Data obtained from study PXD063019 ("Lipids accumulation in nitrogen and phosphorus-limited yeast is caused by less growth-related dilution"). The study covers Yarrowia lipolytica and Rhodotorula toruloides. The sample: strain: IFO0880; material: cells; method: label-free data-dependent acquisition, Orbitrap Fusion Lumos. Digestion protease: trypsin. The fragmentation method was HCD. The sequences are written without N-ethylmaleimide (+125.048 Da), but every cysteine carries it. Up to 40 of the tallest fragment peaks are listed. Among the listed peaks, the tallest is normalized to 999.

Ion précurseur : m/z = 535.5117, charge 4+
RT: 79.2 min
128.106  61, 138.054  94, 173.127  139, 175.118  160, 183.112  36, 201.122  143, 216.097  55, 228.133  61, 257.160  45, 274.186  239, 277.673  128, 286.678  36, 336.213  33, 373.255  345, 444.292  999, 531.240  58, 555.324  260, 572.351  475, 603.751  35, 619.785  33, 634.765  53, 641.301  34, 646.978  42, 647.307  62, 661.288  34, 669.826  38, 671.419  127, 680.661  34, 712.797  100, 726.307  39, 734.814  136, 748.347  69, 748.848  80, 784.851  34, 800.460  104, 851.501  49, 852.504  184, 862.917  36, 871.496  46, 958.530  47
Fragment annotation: none
Possible identities: none found